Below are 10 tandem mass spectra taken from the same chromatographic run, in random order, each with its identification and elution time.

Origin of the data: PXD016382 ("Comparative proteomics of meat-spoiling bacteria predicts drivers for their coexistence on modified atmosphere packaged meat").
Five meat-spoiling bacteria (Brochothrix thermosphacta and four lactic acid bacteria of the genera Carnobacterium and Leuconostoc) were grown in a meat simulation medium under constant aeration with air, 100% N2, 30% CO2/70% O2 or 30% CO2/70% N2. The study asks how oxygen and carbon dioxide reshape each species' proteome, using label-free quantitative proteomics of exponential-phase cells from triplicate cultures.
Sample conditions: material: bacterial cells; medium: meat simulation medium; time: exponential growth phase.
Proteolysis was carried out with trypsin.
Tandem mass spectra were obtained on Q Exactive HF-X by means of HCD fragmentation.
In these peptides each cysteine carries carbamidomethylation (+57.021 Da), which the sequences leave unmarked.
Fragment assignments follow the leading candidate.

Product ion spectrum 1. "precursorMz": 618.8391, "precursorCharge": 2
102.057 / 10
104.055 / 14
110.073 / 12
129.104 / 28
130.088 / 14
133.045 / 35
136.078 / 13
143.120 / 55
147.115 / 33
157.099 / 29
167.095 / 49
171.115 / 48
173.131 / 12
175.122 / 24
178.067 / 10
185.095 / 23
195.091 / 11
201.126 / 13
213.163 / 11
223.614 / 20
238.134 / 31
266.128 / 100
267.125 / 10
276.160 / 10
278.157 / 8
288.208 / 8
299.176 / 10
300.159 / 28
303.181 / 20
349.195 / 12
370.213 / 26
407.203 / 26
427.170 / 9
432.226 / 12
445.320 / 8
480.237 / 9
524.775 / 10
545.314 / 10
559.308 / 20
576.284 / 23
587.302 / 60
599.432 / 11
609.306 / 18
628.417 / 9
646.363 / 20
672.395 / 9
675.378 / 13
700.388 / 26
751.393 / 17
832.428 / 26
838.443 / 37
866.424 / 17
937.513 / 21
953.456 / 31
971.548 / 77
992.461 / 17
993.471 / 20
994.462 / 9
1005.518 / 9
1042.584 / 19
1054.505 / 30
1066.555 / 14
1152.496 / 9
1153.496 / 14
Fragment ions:
| m/z | ion |
|---|---|
| 147.115 | y1+ |
| 445.320 | y4+ |
| 675.378 | y6+ |
| 838.443 | y7+ |
| 937.513 | y8+ |
| 1066.555 | y9+ |
| 171.115 | b2+ |
| 300.159 | b3+ |
| 129.104 | y1-H2O+ |
| 130.088 | y1-NH3+ |
| 524.775 | y9-H2O++ |
| 143.120 | a2+ |
| 102.057 | imm E |
| 136.078 | imm Y |
Match: GLEVYDDLGKK, secure, 99%
Elution time: 40.3 minutes

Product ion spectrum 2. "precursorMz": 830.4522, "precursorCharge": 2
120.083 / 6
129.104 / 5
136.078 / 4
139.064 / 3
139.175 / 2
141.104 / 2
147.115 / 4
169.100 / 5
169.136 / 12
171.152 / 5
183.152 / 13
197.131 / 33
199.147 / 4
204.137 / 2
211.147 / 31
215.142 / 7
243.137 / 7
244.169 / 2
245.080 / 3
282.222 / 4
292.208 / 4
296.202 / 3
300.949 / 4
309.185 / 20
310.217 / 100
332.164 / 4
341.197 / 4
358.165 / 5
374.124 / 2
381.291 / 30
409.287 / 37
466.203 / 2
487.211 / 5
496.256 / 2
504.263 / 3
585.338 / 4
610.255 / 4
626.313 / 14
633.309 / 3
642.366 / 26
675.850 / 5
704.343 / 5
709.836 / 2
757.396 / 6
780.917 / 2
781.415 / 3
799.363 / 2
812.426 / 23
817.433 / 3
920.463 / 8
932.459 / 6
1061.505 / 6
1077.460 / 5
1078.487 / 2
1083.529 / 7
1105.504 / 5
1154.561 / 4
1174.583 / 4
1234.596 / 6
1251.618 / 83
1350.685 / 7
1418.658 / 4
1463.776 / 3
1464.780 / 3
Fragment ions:
| m/z | ion |
|---|---|
| 147.115 | y1+ |
| 585.338 | y5+ |
| 642.366 | y6+ |
| 757.396 | y7+ |
| 920.463 | y8+ |
| 1083.529 | y9+ |
| 1154.561 | y10+ |
| 1251.618 | y11+ |
| 626.313 | y11++ |
| 1350.685 | y12+ |
| 675.850 | y12++ |
| 1463.776 | y13+ |
| 780.917 | y14++ |
| 197.131 | b2+ |
| 310.217 | b3+ |
| 409.287 | b4+ |
| 129.104 | y1-H2O+ |
| 1234.596 | y11-NH3+ |
| 292.208 | b3-H2O+ |
| 169.136 | a2+ |
| 282.222 | a3+ |
| 381.291 | a4+ |
| 141.104 | internal-PA-CO |
| 169.100 | internal-PA |
| 183.152 | internal-PI-CO |
| 211.147 | internal-PI |
| 332.164 | internal-PAY |
| 610.255 | internal-PAYYD |
| 136.078 | imm Y |
| 781.415 | y14++ 13C |
| 1464.780 | y13+ 13C |
Match: VPIVPAYYDGPQNVK, secure, 99%
Elution time: 47.3 minutes

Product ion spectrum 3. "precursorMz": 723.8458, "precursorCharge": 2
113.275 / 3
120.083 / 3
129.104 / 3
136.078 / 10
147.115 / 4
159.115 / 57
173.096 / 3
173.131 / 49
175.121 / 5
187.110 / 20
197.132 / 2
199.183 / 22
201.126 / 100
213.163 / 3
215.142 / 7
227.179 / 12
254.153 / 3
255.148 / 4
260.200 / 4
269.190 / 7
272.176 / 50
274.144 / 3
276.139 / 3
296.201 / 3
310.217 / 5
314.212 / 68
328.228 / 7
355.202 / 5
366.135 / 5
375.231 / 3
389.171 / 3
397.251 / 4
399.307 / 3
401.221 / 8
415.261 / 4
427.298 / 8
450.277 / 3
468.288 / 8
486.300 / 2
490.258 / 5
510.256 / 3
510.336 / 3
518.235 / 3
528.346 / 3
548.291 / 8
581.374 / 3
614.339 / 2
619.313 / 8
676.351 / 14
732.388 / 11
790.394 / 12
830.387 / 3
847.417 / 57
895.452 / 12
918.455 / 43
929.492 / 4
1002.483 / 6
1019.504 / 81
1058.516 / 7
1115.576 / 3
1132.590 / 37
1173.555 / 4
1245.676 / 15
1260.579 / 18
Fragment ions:
| m/z | ion |
|---|---|
| 147.115 | y1+ |
| 260.200 | y2+ |
| 375.231 | y3+ |
| 490.258 | y4+ |
| 732.388 | y6+ |
| 895.452 | y7+ |
| 1058.516 | y8+ |
| 1173.555 | y9+ |
| 1260.579 | y10+ |
| 187.110 | b2+ |
| 274.144 | b3+ |
| 389.171 | b4+ |
| 129.104 | y1-H2O+ |
| 159.115 | a2+ |
| 136.078 | imm Y |
Match: SVSDYYLEDDIK, secure, 99%
Apparently also in the isolation window: TVIITAGNGAFEPR (2+, m/z 723.40): y1+ 175.121, b2+ 201.126, y2+ 272.176, b3+ 314.212, y3+ 401.221, b4+ 427.298, b5+ 528.346, y4+ 548.291, y6+ 676.351, y7+ 790.394, y8+ 847.417, y9+ 918.455, y10+ 1019.504, y11+ 1132.590, y12+ 1245.676
Elution time: 46.0 minutes

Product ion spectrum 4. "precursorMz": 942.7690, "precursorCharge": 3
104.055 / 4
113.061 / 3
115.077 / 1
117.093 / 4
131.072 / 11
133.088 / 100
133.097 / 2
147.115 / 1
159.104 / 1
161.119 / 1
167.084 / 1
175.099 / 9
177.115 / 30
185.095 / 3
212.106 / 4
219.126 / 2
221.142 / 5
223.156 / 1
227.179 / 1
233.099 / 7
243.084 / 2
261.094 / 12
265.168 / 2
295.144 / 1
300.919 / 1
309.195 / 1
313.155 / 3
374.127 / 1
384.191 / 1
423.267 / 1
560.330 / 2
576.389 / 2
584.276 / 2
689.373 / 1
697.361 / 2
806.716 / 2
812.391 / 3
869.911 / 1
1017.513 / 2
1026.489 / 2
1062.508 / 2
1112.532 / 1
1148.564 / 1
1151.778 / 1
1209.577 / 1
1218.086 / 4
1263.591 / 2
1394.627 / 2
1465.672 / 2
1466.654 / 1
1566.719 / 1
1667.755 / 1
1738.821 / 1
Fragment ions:
| m/z | ion |
|---|---|
| 147.115 | y1+ |
| 423.267 | y3+ |
| 560.330 | y4+ |
| 689.373 | y5+ |
| 1017.513 | y8+ |
| 1148.564 | y9+ |
| 1263.591 | y10+ |
| 1394.627 | y11+ |
| 1465.672 | y12+ |
| 1566.719 | y13+ |
| 1667.755 | y14+ |
| 869.911 | y15++ |
| 1026.489 | y18++ |
| 1112.532 | y20++ |
| 1218.086 | y22++ |
| 812.391 | y22+++ |
| 261.094 | b2+ |
| 1209.577 | y22-NH3++ |
| 243.084 | b2-H2O+ |
| 374.127 | b3-H2O+ |
| 233.099 | a2+ |
| 104.055 | imm M |
Match: EMMPNTAAEIATTAMDMNDVEHYIK, secure, 99%
Elution time: 61.4 minutes

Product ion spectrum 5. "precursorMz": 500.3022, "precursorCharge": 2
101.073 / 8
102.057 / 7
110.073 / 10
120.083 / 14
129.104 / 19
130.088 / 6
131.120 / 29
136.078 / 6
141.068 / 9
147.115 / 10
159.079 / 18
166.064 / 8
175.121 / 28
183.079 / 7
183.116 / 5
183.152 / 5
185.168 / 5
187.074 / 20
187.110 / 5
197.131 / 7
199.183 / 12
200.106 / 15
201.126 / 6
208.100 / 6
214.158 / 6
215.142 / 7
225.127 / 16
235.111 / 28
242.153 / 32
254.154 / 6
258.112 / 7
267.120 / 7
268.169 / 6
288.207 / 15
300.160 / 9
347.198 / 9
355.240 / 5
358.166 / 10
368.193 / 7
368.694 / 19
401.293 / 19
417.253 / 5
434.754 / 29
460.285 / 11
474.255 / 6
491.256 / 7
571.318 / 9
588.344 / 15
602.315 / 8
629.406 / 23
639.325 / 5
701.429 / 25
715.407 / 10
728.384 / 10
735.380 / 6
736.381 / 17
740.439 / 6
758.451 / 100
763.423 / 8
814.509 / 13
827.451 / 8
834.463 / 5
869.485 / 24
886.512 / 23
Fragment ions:
| m/z | ion |
|---|---|
| 175.121 | y1+ |
| 288.207 | y2+ |
| 401.293 | y3+ |
| 629.406 | y5+ |
| 758.451 | y6+ |
| 886.512 | y7+ |
| 242.153 | b2+ |
| 740.439 | y6-H2O+ |
| 869.485 | y7-NH3+ |
| 434.754 | y7-H2O++ |
| 225.127 | b2-NH3+ |
| 214.158 | a2+ |
| 358.166 | internal-EEV |
| 101.073 | imm Q |
| 102.057 | imm E |
Match: IQEEVLIR, secure, 99%
Elution time: 41.7 minutes

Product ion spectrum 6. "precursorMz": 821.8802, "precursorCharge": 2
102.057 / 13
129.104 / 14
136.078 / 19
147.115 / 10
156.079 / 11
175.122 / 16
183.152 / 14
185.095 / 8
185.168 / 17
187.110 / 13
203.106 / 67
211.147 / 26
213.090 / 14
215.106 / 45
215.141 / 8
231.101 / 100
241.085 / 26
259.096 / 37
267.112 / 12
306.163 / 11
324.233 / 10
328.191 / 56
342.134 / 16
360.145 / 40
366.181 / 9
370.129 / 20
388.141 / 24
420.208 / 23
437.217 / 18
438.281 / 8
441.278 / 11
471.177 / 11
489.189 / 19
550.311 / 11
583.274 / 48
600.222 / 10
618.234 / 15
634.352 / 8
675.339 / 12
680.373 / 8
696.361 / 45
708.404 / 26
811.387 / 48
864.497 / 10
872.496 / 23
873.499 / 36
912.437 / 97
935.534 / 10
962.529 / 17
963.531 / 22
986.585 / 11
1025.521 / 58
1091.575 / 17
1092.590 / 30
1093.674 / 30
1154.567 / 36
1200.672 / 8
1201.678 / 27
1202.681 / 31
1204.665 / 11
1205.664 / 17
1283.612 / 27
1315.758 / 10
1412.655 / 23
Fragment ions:
| m/z | ion |
|---|---|
| 175.122 | y1+ |
| 306.163 | y2+ |
| 420.208 | y3+ |
| 583.274 | y4+ |
| 696.361 | y5+ |
| 811.387 | y6+ |
| 912.437 | y7+ |
| 1025.521 | y8+ |
| 1154.567 | y9+ |
| 1283.612 | y10+ |
| 1412.655 | y11+ |
| 231.101 | b2+ |
| 360.145 | b3+ |
| 489.189 | b4+ |
| 618.234 | b5+ |
| 213.090 | b2-H2O+ |
| 342.134 | b3-H2O+ |
| 471.177 | b4-H2O+ |
| 600.222 | b5-H2O+ |
| 203.106 | a2+ |
| 215.141 | internal-LT |
| 241.085 | internal-EE-H2O |
| 259.096 | internal-EE |
| 370.129 | internal-EEE-H2O |
| 388.141 | internal-EEE |
| 102.057 | imm E |
| 136.078 | imm Y |
Match: TEEEELTDIYNMR, secure, 99%
Apparently also in the isolation window: DVLISQLPNLSDAKK (2+, m/z 820.98): y1+ 147.115, b2+ 215.106, b3+ 328.191, b4+ 441.278, y8+ 872.496, y11+ 1200.672
Elution time: 50.8 minutes

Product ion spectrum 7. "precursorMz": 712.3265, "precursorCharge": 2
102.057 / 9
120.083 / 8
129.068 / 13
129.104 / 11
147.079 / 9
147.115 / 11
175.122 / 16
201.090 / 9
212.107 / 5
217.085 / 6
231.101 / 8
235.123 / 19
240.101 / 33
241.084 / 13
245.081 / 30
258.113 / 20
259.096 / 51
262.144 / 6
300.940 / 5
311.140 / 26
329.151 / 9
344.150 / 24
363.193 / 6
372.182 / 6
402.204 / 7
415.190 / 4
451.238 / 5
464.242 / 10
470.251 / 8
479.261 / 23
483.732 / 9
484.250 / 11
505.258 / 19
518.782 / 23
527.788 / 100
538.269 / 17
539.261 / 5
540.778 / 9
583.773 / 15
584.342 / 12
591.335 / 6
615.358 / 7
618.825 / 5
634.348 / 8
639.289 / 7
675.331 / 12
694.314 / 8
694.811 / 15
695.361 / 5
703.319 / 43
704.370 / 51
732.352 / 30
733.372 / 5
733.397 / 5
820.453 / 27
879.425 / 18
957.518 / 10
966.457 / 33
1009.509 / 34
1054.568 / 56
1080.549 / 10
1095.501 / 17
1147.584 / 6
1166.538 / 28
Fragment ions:
| m/z | ion |
|---|---|
| 175.122 | y1+ |
| 451.238 | y3+ |
| 538.269 | y4+ |
| 675.331 | y5+ |
| 732.352 | y6+ |
| 879.425 | y7+ |
| 966.457 | y8+ |
| 483.732 | y8++ |
| 1095.501 | y9+ |
| 1166.538 | y10+ |
| 583.773 | y10++ |
| 258.113 | b2+ |
| 329.151 | b3+ |
| 639.289 | y11-NH3++ |
| 240.101 | b2-H2O+ |
| 241.084 | b2-NH3+ |
| 311.140 | b3-H2O+ |
| 102.057 | a1+ |
| 703.319 | prec-H2O++ |
| 120.083 | imm F |
Match: EQAESFGHSFER, secure, 99%
Elution time: 34.1 minutes

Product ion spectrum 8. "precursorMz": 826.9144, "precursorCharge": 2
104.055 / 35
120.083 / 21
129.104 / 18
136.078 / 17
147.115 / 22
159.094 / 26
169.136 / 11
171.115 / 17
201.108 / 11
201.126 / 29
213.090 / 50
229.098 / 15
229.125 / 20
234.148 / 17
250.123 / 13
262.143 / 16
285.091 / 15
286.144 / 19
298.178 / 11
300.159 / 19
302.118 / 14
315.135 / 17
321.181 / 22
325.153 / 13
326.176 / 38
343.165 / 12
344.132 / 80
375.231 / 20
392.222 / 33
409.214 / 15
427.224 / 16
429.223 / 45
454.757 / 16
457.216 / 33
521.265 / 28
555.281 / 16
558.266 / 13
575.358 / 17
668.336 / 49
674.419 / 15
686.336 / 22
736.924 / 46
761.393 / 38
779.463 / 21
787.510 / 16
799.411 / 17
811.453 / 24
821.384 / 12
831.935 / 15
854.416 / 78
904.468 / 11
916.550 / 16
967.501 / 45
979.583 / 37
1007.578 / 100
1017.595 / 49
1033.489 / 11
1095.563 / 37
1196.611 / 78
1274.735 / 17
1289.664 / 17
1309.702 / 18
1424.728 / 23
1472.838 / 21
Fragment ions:
| m/z | ion |
|---|---|
| 147.115 | y1+ |
| 234.148 | y2+ |
| 321.181 | y3+ |
| 392.222 | y4+ |
| 521.265 | y5+ |
| 668.336 | y6+ |
| 854.416 | y7+ |
| 967.501 | y8+ |
| 1095.563 | y9+ |
| 1196.611 | y10+ |
| 1309.702 | y11+ |
| 1424.728 | y12+ |
| 761.393 | y13++ |
| 344.132 | b3+ |
| 457.216 | b4+ |
| 558.266 | b5+ |
| 799.411 | b7+ |
| 129.104 | y1-H2O+ |
| 201.108 | a2+ |
| 429.223 | a4+ |
| 213.090 | internal-PD |
| 326.176 | internal-PDI |
| 427.224 | internal-PDIT |
| 555.281 | internal-PDITQ |
| 104.055 | imm M |
| 120.083 | imm F |
| 159.094 | imm W |
Match: MPDITQIWFEASSK, secure, 99%
Apparently also in the isolation window: LDGAAQRVPVPTGSLTELVTVLDK (3+, m/z 827.14): y2+ 262.143, b3+ 286.144, y3+ 375.231, y6+ 674.419, b8+ 811.453, y8+ 916.550, b10+ 1007.578, y9+ 1017.595, y12+ 1274.735, y14+ 1472.838
Elution time: 62.0 minutes

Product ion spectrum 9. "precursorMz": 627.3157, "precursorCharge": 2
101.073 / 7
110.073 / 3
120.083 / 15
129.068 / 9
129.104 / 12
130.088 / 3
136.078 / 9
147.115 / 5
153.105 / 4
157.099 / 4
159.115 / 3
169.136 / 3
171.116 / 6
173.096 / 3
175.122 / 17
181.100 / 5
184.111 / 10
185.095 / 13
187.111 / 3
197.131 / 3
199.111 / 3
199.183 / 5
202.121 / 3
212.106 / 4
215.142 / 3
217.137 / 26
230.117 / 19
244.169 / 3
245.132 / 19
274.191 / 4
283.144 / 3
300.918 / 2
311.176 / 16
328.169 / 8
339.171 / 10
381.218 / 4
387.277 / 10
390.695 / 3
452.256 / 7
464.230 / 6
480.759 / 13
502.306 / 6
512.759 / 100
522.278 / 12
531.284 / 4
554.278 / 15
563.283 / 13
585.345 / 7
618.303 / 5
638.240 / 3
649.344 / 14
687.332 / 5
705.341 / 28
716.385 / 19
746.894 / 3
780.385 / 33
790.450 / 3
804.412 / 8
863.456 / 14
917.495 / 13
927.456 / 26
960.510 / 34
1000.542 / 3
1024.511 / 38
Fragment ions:
| m/z | ion |
|---|---|
| 175.122 | y1+ |
| 274.191 | y2+ |
| 387.277 | y3+ |
| 502.306 | y4+ |
| 649.344 | y5+ |
| 780.385 | y6+ |
| 390.695 | y6++ |
| 927.456 | y7+ |
| 464.230 | y7++ |
| 1024.511 | y8+ |
| 512.759 | y8++ |
| 563.283 | y9++ |
| 129.068 | b2+ |
| 230.117 | b3+ |
| 585.345 | y5-CH4SO+ |
| 716.385 | y6-CH4SO+ |
| 863.456 | y7-CH4SO+ |
| 960.510 | y8-CH4SO+ |
| 480.759 | y8-CH4SO++ |
| 531.284 | y9-CH4SO++ |
| 554.278 | y9-H2O++ |
| 212.106 | b3-H2O+ |
| 101.073 | a2+ |
| 202.121 | a3+ |
| 618.303 | prec-H2O++ |
| 171.116 | internal-TP-CO |
| 173.096 | internal-AT |
| 181.100 | internal-TP-H2O |
| 199.111 | internal-TP |
| 217.137 | internal-PF-CO |
| 245.132 | internal-PF |
| 638.240 | internal-PFMM(+15.99)D |
| 120.083 | imm F |
Match: GATPFMM(+15.99)DLVR, secure, 98%
Elution time: 51.9 minutes

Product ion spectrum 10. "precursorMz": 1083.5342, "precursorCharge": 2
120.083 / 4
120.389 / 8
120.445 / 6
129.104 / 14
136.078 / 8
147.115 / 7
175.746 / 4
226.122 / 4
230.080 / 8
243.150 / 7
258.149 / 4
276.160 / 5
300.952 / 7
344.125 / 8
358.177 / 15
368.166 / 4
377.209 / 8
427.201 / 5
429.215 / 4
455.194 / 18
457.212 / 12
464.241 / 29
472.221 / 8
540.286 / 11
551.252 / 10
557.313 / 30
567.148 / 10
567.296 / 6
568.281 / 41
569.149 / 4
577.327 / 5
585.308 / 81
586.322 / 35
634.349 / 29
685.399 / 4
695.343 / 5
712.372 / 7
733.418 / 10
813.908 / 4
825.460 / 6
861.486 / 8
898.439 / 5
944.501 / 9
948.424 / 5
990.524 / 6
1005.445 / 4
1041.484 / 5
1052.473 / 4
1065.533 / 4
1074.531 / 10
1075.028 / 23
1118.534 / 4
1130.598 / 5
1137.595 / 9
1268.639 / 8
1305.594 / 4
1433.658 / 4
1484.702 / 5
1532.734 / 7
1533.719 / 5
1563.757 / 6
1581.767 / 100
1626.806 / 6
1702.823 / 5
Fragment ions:
| m/z | ion |
|---|---|
| 147.115 | y1+ |
| 276.160 | y2+ |
| 377.209 | y3+ |
| 464.241 | y4+ |
| 577.327 | y5+ |
| 634.349 | y6+ |
| 733.418 | y7+ |
| 861.486 | y8+ |
| 990.524 | y9+ |
| 1137.595 | y10+ |
| 1268.639 | y11+ |
| 1484.702 | y13+ |
| 1581.767 | y14+ |
| 243.150 | b2+ |
| 358.177 | b3+ |
| 472.221 | b4+ |
| 585.308 | b5+ |
| 898.439 | b8+ |
| 1305.594 | b11+ |
| 1433.658 | b12+ |
| 1532.734 | b13+ |
| 1702.823 | b15+ |
| 129.104 | y1-H2O+ |
| 258.149 | y2-H2O+ |
| 1563.757 | y14-H2O+ |
| 226.122 | b2-NH3+ |
| 455.194 | b4-NH3+ |
| 567.296 | b5-H2O+ |
| 568.281 | b5-NH3+ |
| 557.313 | a5+ |
| 1074.531 | prec-H2O++ |
| 1075.028 | prec-NH3++ |
| 230.080 | internal-ND |
| 344.125 | internal-NDN |
| 457.212 | internal-NDNI |
| 120.083 | imm F |
Match: KNDNIPSEMFEQVGISTEK, secure, 99%
Elution time: 51.1 minutes